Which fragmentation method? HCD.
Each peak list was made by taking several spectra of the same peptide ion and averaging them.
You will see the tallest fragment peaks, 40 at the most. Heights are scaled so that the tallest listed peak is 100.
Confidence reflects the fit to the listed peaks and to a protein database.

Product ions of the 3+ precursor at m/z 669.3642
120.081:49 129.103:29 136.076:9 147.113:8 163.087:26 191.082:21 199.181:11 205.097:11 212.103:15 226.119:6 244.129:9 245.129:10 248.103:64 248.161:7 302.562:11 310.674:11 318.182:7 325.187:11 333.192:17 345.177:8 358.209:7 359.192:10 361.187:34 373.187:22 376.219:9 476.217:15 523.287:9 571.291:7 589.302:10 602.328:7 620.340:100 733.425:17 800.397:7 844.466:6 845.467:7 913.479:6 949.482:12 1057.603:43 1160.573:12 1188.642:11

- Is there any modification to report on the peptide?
  Yes, namely carbamylation on the N-terminus.

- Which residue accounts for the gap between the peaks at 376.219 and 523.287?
  Here the gap is 147.068, a match for phenylalanine (F) with its residue mass of 147.068.

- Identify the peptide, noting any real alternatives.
  (carb)-FGLLTDKMPNLLPFQTK (high)

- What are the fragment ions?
  120.081 imm. F, 129.103 y1-H2O, 147.113 y1, 163.087 a1, 191.082 b1, 212.103 internal-PN, 244.129 internal-DK, 245.129 internal-PF, 248.103 b2, 248.161 y2, 310.674 y5 2+, 325.187 internal-PNL, 333.192 a3, 345.177 internal-TDK, 358.209 y3-H2O, 359.192 y3-NH3, 361.187 b3, 373.187 internal-PFQ, 376.219 y3, 476.217 internal-TDKM, 523.287 y4, 602.328 y5-H2O, 620.340 y5, 733.425 y6, 949.482 b8, 1057.603 y9, 1160.573 b10, 1188.642 y10